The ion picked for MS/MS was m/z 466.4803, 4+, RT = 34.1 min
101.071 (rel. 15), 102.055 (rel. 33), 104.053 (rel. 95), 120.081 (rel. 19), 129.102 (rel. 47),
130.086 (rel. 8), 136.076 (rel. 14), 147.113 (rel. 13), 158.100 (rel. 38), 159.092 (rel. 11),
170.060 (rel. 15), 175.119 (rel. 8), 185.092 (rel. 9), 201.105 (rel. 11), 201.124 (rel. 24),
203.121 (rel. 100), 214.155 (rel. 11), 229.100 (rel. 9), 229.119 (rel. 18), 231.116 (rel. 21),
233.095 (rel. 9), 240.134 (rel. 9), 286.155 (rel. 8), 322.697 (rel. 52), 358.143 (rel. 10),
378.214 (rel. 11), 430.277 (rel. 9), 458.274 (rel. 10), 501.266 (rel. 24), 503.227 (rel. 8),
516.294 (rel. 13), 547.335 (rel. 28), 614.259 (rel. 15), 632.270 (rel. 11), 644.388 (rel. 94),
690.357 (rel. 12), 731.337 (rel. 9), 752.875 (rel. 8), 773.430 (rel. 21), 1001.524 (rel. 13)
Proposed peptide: MVEMQKDPMEPPRFK [90%]
PTMs: none
Error: +1.7 ppm
Share of listed intensity explained: 76%
Stretches of unproven order: M1-V2, E3-D7, P8-M9, P12-F14
Fragment assignments: 203.121 (a2+), 104.053 (imm(M)), 644.388 (y5+), 322.697 (y5++), 129.102 (y1-H2O+), 102.055 (imm(E)), 547.335 (y4+), 501.266 (y8++), 201.124 (internal VE-CO), 231.116 (b2+), 773.430 (y6+), 120.081 (imm(F)), 229.119 (internal VE), 101.071 (imm(Q)), 147.113 (y1+), 1001.524 (y8+), 378.214 (y6-H2O++), 201.105 (internal PM-CO), 358.143 (internal PME), 229.100 (internal PM), 503.227 (internal MQKD), 130.086 (y1-NH3+)

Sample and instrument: Sample origin: Homo sapiens. Sample conditions: strain: HEK293T; medium: DMEM with 10% fetal calf serum and 2 mM glutamine; method: Q Exactive, HCD, label-free. Peptides were generated by digestion with trypsin. Peptide fragmentation: HCD.